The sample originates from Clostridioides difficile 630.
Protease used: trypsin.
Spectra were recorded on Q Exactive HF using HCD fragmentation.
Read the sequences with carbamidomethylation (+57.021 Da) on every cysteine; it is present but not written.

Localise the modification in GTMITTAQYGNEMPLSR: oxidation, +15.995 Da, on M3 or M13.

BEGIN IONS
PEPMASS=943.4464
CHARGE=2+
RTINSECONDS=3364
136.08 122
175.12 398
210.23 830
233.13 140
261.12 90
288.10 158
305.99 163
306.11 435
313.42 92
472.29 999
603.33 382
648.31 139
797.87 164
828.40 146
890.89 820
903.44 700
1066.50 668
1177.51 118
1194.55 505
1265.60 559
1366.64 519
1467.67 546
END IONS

Judged by y8 at 903.44, y9 at 1066.50 and y11 at 1265.60, the fit is to M3 and not to M13. The site of modification is M3; the peptide is GTM[+15.9949]ITTAQYGNEMPLSR.

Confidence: 0.99
Identified fragments: 136.08 imm. Y, 175.12 y1, 288.10 b3-H2O, 306.11 b3, 472.29 y4, 603.33 y5, 828.40 y7-H2O, 903.44 y8, 1066.50 y9, 1194.55 y10, 1265.60 y11, 1366.64 y12, 1467.67 y13